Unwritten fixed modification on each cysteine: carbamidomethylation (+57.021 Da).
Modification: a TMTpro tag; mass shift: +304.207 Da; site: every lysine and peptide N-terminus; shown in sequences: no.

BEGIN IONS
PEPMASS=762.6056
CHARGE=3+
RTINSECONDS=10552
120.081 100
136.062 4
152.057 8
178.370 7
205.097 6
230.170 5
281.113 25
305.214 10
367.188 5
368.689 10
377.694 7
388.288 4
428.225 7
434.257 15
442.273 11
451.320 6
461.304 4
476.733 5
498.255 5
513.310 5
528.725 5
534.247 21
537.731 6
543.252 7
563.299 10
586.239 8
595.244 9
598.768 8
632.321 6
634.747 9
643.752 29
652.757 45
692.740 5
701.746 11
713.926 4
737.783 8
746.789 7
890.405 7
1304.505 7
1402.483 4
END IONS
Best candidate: EES(+79.97)EES(+79.97)DDDMGFGLFD, highly likely
Formula: C83[13C]7H131N17[15N]2O44P2S; Calculated mass: 2284.7969 Da; Mass error: -0.8 ppm; Explained intensity: 38%; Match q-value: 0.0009
Fragment annotation: 120.08 imm(F); 281.11 y2; 434.26 b1; 305.21 whole tag; 563.30 b2; 890.41 b5-H3PO4; 632.32 b3-H3PO4; 1402.48 b9-H3PO4

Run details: The sample comes from Mus musculus. Sample conditions: material: pancreas tissue; extract: phosphopeptide enrichment (Fe-NTA). The proteins underwent trypsin digestion. Recorded with HCD fragmentation (instrument: Orbitrap Fusion Lumos).